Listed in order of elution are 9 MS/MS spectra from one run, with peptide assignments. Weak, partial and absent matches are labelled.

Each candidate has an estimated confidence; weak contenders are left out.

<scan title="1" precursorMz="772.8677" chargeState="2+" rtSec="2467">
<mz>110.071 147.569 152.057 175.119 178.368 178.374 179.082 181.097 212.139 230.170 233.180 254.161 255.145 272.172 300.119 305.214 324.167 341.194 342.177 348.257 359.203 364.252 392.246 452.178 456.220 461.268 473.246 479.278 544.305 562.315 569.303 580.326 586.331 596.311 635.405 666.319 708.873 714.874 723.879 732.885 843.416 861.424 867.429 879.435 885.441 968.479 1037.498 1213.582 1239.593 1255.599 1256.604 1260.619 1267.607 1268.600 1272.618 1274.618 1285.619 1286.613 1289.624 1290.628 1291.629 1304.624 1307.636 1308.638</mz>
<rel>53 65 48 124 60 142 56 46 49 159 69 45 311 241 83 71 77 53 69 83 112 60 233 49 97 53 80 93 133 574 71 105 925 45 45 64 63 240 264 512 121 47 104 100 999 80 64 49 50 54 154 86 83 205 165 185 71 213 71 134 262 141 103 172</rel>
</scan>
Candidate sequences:
- [TMTpro]-SST[Phospho]PSDINSPR, probability 0.90
- [TMTpro]-SSTPS[Phospho]DINSPR, probability 0.05
Intensity explained: 51%
Organism: Mus musculus
Residues the ladder does not order: P4-D6
Peak assignments (first sequence): {"175.119": "y1 +R", "272.172": "y2 +P", "359.203": "y3 +S", "473.246": "y4 +N", "586.331": "y5 +I", "885.441": "y8 +PSD", "392.246": "b1 +[TMTpro]-S", "479.278": "b2 +S", "254.161": "y2-H2O", "255.145": "y2-NH3", "341.194": "y3-H2O", "342.177": "y3-NH3", "456.220": "y4-NH3", "569.303": "y5-NH3", "867.429": "y8-H2O", "968.479": "y9-H3PO4", "461.268": "b2-H2O", "562.315": "b3-H3PO4", "861.424": "b6-H3PO4", "364.252": "a1", "723.879": "precursor-H3PO4++", "300.119": "int PSD", "305.214": "intact tag"}

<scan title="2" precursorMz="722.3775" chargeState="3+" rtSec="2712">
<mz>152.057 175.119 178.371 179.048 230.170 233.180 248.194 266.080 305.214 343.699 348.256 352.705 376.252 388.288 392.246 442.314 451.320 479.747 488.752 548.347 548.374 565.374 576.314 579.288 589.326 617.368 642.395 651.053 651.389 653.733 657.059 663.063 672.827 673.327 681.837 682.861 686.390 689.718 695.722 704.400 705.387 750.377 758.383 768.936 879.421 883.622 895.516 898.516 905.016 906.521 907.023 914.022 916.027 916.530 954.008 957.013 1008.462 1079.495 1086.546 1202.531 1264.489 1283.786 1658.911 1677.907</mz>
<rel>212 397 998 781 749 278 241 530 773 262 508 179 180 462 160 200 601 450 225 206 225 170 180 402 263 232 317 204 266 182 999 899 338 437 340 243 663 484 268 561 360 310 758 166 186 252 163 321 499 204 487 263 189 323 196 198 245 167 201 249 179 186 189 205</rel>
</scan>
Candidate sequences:
- [TMTpro]-SRS[Phospho]SPTS[Phospho]DK[TMTpro]K[TMTpro], probability 0.40
- [TMTpro]-SRSS[Phospho]PTS[Phospho]DK[TMTpro]K[TMTpro], probability 0.20
- [TMTpro]-SRS[Phospho]SPT[Phospho]SDK[TMTpro]K[TMTpro], probability 0.10
- [TMTpro]-SRSS[Phospho]PT[Phospho]SDK[TMTpro]K[TMTpro], probability 0.05
- something unlisted, probability 0.25
Peak assignments (first sequence): {"451.320": "y1 +K[TMTpro]", "883.622": "y2 +K[TMTpro]", "442.314": "y2++", "392.246": "b1 +[TMTpro]-S", "548.347": "b2 +R", "617.368": "b3-H3PO4", "704.400": "b4-H3PO4", "352.705": "b4-H3PO4++", "1264.489": "b8-H2O", "689.718": "precursor-H3PO4+++", "305.214": "intact tag"}

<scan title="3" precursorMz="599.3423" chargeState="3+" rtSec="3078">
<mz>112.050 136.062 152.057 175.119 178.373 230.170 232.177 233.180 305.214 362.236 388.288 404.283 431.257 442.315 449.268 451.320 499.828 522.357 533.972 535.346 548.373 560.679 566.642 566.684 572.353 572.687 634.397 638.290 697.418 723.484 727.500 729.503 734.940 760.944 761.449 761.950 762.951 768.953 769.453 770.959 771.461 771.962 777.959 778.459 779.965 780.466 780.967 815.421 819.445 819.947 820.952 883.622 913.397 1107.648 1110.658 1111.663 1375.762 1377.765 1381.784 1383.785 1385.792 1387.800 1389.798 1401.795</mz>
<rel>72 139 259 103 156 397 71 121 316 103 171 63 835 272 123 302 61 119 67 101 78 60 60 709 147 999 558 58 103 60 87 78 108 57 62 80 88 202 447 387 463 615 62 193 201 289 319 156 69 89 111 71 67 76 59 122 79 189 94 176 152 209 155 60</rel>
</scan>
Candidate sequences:
- [TMTpro]-GS[Phospho]PTADK[TMTpro]K[TMTpro], probability 0.90
- [TMTpro]-GSPT[Phospho]ADK[TMTpro]K[TMTpro], probability 0.05
Intensity explained: 29%
Residues the ladder does not order: P3-T4
Peak assignments (first sequence): {"451.320": "y1 +K[TMTpro]", "883.622": "y2 +K[TMTpro]", "442.315": "y2++", "499.828": "y3++ +D", "535.346": "y4++ +A", "634.397": "y6++ +PT", "362.236": "b1 +[TMTpro]-G", "913.397": "b6", "431.257": "b2-H3PO4", "815.421": "b6-H3PO4", "566.684": "precursor-H3PO4+++", "305.214": "intact tag"}

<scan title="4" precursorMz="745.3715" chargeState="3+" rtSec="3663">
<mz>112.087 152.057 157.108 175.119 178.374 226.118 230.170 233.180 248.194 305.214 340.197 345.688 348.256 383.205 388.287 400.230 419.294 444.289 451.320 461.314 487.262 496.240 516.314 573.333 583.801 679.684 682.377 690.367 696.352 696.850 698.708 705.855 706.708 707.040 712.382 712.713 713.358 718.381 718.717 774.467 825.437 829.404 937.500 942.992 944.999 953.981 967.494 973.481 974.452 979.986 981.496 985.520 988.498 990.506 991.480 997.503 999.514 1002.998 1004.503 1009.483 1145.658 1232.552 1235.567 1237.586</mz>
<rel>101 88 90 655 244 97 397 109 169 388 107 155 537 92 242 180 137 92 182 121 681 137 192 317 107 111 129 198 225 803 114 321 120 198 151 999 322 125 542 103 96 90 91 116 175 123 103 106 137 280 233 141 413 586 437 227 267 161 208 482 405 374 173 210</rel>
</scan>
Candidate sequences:
- [TMTpro]-RC[Carbamidomethyl]S[Phospho]WDK[TMTpro]PESPQR, probability 0.99
Intensity explained: 34%
Organism: Mus musculus
Residues the ladder does not order: C2-D5, P7-E8, P10-Q11
Peak assignments: {"175.119": "y1 +R", "400.230": "y3 +PQ", "487.262": "y4 +S", "713.358": "y6 +PE", "1145.658": "y7 +K[TMTpro]", "573.333": "y7++", "461.314": "b1 +[TMTpro]-R", "157.108": "y1-H2O", "383.205": "y3-NH3", "690.367": "b3-H3PO4", "345.688": "b3-H3PO4++", "991.480": "b5-H3PO4", "496.240": "b5-H3PO4++", "825.437": "b8-H3PO4++", "712.713": "precursor-H3PO4+++", "112.087": "immonium R-NH3", "305.214": "intact tag"}

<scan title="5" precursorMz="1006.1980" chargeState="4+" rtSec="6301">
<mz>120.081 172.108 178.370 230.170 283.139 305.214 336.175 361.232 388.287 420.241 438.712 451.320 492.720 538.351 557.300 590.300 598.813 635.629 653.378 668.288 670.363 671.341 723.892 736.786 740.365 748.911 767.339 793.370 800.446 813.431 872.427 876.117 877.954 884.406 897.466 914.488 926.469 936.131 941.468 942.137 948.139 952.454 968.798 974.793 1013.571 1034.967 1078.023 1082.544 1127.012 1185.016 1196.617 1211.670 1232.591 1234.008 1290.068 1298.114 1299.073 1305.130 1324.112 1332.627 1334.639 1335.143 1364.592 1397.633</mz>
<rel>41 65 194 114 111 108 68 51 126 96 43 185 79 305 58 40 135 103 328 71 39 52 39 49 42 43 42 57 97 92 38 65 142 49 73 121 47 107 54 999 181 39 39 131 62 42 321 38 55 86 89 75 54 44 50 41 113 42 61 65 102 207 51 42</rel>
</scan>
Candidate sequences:
- [TMTpro]-DHNS[Phospho]EDEDEDK[TMTpro]YADDIDMPGQNFDSK[TMTpro], probability 0.99
Intensity explained: 38%
Organism: Mus musculus
Residues the ladder does not order: S4-K11, Y12-D15, I16-M18, P19-Q21
Peak assignments: {"451.320": "y1 +K[TMTpro]", "538.351": "y2 +S", "653.378": "y3 +D", "800.446": "y4 +F", "914.488": "y5 +N", "1196.617": "y8 +PGQ", "598.813": "y8++", "420.241": "b1 +[TMTpro]-D", "557.300": "b2 +H", "671.341": "b3 +N", "336.175": "b3++", "668.288": "b11+++", "1234.008": "b15++", "897.466": "y5-NH3", "1082.544": "y7-NH3", "590.300": "y8-NH3++", "884.406": "y13-H2O++", "740.365": "b4-H3PO4", "492.720": "b6-H3PO4++", "736.786": "b10-H3PO4++", "1185.016": "b15-H3PO4++", "1299.073": "b17-H3PO4++", "1364.592": "b18-H3PO4++", "283.139": "int PGQ", "120.081": "immonium F", "305.214": "intact tag"}

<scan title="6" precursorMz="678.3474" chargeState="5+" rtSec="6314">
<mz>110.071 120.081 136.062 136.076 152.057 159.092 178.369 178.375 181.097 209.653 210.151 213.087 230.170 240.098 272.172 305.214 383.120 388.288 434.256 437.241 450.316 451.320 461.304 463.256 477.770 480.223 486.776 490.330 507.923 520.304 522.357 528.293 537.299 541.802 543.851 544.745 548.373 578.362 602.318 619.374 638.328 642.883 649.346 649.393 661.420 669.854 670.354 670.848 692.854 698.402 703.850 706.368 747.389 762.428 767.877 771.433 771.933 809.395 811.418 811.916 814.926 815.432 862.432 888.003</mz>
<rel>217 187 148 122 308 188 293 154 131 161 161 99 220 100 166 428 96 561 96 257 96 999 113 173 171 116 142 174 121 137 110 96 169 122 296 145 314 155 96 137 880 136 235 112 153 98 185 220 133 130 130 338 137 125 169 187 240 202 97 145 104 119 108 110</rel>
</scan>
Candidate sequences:
- [TMTpro]-SGISHSVTSDMQTIEQES[Phospho]PTLAK[TMTpro]PR, probability 0.98
Intensity explained: 35%
Organism: Mus musculus
Residues the ladder does not order: S1-S6, S9-D10, T13-S18, P19-K23, P24-R25
Peak assignments: {"272.172": "y2 +PR", "543.851": "y7++", "437.241": "b6++", "486.776": "b7++ +V", "537.299": "b8++ +T", "638.328": "b10++ +SD", "703.850": "b11++ +M", "767.877": "b12++ +Q", "578.362": "y8-H3PO4++", "642.883": "y9-H3PO4++", "747.389": "y10-NH3++", "771.433": "y11-H3PO4++", "811.418": "y11-H2O++", "811.916": "y11-NH3++", "477.770": "b7-H2O++", "528.293": "b8-H2O++", "809.395": "b13-H2O++", "110.071": "immonium H", "305.214": "intact tag", "771.933": "y11-H3PO4++ isotope"}

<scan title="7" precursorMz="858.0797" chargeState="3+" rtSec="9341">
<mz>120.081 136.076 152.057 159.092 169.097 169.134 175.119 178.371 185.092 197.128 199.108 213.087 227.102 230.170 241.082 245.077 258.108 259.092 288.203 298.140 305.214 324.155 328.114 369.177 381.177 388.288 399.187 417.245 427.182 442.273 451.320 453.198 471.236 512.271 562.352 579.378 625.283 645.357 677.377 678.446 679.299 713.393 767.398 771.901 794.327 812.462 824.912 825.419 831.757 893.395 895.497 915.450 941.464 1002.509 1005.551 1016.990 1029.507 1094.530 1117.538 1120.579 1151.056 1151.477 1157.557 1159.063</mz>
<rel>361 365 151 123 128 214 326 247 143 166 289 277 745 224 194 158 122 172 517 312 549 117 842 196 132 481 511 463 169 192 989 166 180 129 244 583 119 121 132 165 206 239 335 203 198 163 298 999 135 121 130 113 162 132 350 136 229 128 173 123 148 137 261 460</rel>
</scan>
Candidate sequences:
- [TMTpro]-HLS[Phospho]SDDLFRDVEELDEIR, probability 0.50
- [TMTpro]-HLSS[Phospho]DDLFRDVEELDEIR, probability 0.45
Organism: Mus musculus
Peak assignments (first sequence): {"175.119": "y1 +R", "288.203": "y2 +I", "417.245": "y3 +E", "645.357": "y5 +LD", "1002.509": "y8 +VEE", "1117.538": "y9 +D", "767.398": "y12++ +LFR", "824.912": "y13++ +D", "442.273": "b1 +[TMTpro]-H", "1016.990": "y17-H3PO4++", "941.464": "b6-H3PO4", "471.236": "b6-H3PO4++", "915.450": "b13-H3PO4++", "1029.507": "b15-H3PO4++", "825.419": "precursor-H3PO4+++", "120.081": "immonium F", "305.214": "intact tag"}

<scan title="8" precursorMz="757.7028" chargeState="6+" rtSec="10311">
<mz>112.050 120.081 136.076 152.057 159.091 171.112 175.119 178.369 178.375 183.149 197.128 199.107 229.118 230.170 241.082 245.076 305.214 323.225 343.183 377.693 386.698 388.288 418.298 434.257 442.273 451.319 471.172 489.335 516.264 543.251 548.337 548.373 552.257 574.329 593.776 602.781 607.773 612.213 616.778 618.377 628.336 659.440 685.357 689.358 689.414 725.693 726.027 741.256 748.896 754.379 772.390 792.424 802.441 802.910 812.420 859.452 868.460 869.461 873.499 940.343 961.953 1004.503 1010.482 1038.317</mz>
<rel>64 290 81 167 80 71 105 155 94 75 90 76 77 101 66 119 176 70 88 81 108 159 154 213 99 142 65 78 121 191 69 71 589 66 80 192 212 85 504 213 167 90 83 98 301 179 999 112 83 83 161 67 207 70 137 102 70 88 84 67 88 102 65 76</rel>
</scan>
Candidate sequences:
- [TMTpro]-LAEAPSPAPTPSPTPLEDFGLQTSAS[Phospho]PGRLS[Phospho]PDFVEELR, probability 0.45
- [TMTpro]-LAEAPSPAPTPS[Phospho]PTPLEDFGLQTSASPGRLS[Phospho]PDFVEELR, probability 0.10
- [TMTpro]-LAEAPSPAPTPSPTPLEDFGLQTS[Phospho]ASPGRLS[Phospho]PDFVEELR, probability 0.10
- [TMTpro]-LAEAPSPAPT[Phospho]PSPTPLEDFGLQTSASPGRLS[Phospho]PDFVEELR, probability 0.05
- something unlisted, probability 0.30
Peak assignments (first sequence): {"175.119": "y1 +R", "792.424": "y6", "1004.503": "y8 +PD", "418.298": "b1 +[TMTpro]-L", "489.335": "b2 +A", "618.377": "b3 +E", "689.414": "b4 +A", "873.499": "b6 +PS", "748.896": "y13-H3PO4++", "961.953": "y17-H3PO4++", "120.081": "immonium F", "305.214": "intact tag"}

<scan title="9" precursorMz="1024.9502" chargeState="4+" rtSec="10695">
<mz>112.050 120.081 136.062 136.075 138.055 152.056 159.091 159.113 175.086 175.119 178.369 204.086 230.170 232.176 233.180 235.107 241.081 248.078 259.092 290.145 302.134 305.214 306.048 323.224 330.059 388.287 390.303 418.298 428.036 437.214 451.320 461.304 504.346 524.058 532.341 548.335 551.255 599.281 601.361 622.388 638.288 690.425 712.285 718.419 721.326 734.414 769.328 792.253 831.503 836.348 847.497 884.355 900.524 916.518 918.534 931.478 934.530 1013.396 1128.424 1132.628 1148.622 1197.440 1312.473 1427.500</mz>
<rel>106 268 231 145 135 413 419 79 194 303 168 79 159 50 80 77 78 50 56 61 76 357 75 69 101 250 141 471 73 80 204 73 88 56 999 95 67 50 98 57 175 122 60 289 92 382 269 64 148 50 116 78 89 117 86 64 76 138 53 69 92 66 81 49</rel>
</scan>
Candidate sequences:
- [TMTpro]-LNWLSVDFNNW[Oxidation]K[TMTpro]DWEDDS[Phospho]DEDMSNFDR, probability 0.35
- [TMTpro]-LNWLSVDFNNWK[TMTpro]DW[Oxidation]EDDS[Phospho]DEDMSNFDR, probability 0.30
- [TMTpro]-LNW[Oxidation]LSVDFNNWK[TMTpro]DWEDDS[Phospho]DEDMSNFDR, probability 0.30
Organism: Mus musculus
Peak assignments (first sequence): {"175.119": "y1 +R", "290.145": "y2 +D", "437.214": "y3 +F", "551.255": "y4 +N", "638.288": "y5 +S", "769.328": "y6 +M", "884.355": "y7 +D", "1013.396": "y8 +E", "1128.424": "y9 +D", "418.298": "b1 +[TMTpro]-L", "532.341": "b2 +N", "718.419": "b3 +W", "831.503": "b4 +L", "918.534": "b5 +S", "1132.628": "b7 +VD", "1197.440": "y10-H3PO4", "1312.473": "y11-H3PO4", "1427.500": "y12-H3PO4", "900.524": "b5-H2O", "390.303": "a1", "504.346": "a2", "690.425": "a3", "302.134": "int SVD", "548.335": "int K[TMTpro]D", "734.414": "int K[TMTpro]DW", "120.081": "immonium F", "159.091": "immonium W", "305.214": "intact tag"}

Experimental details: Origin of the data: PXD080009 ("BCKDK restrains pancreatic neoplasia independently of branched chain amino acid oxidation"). Sample source (organism): Mus musculus. Sample conditions: material: pancreas tissue; extract: phosphopeptide enrichment (Fe-NTA). enzyme=trypsin. How were the spectra acquired? On Orbitrap Fusion Lumos, using HCD.